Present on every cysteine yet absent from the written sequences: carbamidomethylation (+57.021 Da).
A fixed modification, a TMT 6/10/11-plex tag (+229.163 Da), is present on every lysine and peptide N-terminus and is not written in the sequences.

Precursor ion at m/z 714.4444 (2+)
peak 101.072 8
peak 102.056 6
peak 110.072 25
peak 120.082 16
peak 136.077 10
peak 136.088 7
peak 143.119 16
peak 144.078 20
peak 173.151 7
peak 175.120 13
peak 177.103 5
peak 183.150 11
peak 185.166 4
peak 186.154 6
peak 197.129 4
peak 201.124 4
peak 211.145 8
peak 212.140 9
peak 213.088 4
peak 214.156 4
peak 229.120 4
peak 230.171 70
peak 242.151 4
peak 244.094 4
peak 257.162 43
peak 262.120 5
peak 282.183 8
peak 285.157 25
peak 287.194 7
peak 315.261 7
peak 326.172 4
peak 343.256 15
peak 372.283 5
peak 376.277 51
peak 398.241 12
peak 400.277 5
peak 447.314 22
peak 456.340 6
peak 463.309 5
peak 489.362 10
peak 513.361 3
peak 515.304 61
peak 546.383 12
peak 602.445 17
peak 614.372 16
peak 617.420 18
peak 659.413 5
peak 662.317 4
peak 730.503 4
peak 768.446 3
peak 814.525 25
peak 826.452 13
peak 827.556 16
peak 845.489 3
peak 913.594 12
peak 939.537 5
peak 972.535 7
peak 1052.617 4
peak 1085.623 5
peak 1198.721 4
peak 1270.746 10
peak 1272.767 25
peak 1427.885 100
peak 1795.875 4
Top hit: GLDVPDLLK [99%]
Mods: only the fixed ones; Elemental formula: C60[13C]8H116N12[15N]2O18; Mass error: -4.1 ppm; Matched intensity: 46%; Backbone bonds with an ion: 7 of 8; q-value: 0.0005; Source protein: ABC transporter ATP-binding protein (H16_A1397, Q0KBT8)
Fragment assignments: 1427.885 [p] | 230.171 [whole tag] | 515.304 [b3] | 376.277 [y1] | 814.525 [y5] | 602.445 [y3] | 614.372 [b4] | 826.452 [b6] | 913.594 [y6] | 489.362 [y2] | 287.194 [b1] | 400.277 [b2] | 939.537 [b7] | 372.283 [a2] | 326.172 [int(PDL)] | 1052.617 [b8]

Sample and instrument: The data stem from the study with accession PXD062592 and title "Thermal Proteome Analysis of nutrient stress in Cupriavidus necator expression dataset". Sample origin: Cupriavidus necator H16. Sample conditions: strain: H16; material: cells. Proteins were digested with trypsin. Acquisition was done on Q Exactive. Where isotope peaks gave a fragment's charge, it was converted to its singly charged m/z.